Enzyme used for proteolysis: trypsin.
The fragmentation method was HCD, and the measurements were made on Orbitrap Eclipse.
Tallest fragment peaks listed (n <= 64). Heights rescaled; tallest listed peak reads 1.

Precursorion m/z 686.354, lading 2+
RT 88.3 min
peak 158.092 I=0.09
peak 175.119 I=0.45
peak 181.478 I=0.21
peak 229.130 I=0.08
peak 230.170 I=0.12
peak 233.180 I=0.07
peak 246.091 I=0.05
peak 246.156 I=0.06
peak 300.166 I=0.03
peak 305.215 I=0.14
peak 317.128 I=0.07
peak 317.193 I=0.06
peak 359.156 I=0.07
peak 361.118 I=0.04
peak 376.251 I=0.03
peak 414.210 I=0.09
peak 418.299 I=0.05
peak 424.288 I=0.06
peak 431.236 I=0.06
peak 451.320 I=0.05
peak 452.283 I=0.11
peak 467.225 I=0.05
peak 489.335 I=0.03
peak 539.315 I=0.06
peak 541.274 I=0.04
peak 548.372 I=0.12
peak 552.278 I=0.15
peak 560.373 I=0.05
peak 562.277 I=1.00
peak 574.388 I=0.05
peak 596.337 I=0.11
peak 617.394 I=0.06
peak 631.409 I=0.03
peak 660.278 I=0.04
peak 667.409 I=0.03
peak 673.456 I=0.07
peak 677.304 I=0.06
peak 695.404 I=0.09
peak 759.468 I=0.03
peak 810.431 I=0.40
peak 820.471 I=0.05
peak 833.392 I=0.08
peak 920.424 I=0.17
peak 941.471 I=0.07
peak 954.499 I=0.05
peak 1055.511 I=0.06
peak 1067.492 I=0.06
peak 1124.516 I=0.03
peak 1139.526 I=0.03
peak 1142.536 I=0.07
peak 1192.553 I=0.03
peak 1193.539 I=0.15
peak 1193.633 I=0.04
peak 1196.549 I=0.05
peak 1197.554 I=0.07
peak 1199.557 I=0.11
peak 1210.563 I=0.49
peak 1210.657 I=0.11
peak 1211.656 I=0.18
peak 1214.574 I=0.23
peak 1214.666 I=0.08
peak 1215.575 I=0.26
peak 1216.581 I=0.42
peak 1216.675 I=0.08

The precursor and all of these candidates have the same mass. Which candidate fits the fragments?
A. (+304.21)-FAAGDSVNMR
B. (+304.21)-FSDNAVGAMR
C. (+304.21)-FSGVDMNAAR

C
Looking at matched b and y ions, we get 3 for A, 5 for B and 15 for C.

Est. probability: 99%
Peak identities:
| m/z | ion |
|---|---|
| 158.092 | y1-NH3 |
| 175.119 | y1 |
| 229.130 | y2-NH3 |
| 246.091 | MN internal |
| 246.156 | y2 |
| 300.166 | y3-NH3 |
| 305.215 | tag ion |
| 317.128 | MNA internal |
| 317.193 | y3 |
| 359.156 | SGVD internal |
| 361.118 | DMN internal |
| 414.210 | y4-NH3 |
| 424.288 | a1 |
| 431.236 | y4 |
| 452.283 | b1 |
| 539.315 | b2 |
| 562.277 | y5 |
| 596.337 | b3 |
| 660.278 | y6-NH3 |
| 667.409 | a4 |
| 677.304 | y6 |
| 695.404 | b4 |
| 810.431 | b5 |
| 833.392 | y8 |
| 920.424 | y9 |
| 941.471 | b6 |
| 1055.511 | b7 |